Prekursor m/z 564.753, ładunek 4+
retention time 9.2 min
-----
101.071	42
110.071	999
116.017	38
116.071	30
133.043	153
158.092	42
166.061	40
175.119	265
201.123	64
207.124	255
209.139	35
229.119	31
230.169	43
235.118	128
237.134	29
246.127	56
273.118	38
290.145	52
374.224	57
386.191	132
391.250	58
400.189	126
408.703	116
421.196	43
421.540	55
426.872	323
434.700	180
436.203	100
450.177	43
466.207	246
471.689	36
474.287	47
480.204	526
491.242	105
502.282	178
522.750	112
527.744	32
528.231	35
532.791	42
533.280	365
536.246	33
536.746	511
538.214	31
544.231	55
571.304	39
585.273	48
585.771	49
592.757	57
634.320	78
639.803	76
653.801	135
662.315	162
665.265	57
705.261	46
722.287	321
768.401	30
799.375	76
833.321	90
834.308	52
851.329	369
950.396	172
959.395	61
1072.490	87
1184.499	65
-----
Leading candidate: (+229.16)-SGQC(+57.02)HC(+57.02)LPHVEGQSC(+57.02)DR
Assignment confidence: confident, 99%
Calculated monoisotopic mass: 2254.9833 Da | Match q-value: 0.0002 | Stretches of unproven order: S1-G2, Q13-S14
Ion assignments:
110.071	imm. H
480.204	b6++
536.746	b7++
851.329	y7
722.287	y6
175.119	y1
207.124	int PH-CO
502.282	b3
950.396	y8
662.315	b4
133.043	imm. C(cam)
653.801	b9++
235.118	int PH
400.189	b5++
436.203	b9+++
833.321	y7-H2O
1072.490	b7
634.320	a4
799.375	b5
1184.499	y10
201.123	int VE-CO
959.395	b6
592.757	y10++
374.224	b2
665.265	y5
544.231	y9++
834.308	y7-NH3
290.145	y2
585.771	b8++ isotope
585.273	b8++
474.287	a3
705.261	y6-NH3
230.169	intact tag
450.177	y3
158.092	y1-NH3
101.071	imm. Q
273.118	y2-NH3
471.689	b6-NH3++
209.139	int HV-CO
528.231	b7-NH3++
527.744	b7-H2O++
229.119	int VE
237.134	int HV

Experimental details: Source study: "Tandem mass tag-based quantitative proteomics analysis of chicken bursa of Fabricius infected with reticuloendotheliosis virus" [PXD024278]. Derived from Gallus gallus. Protein digestion was performed with trypsin. Mass spectrometer Q Exactive Plus, fragmentation HCD.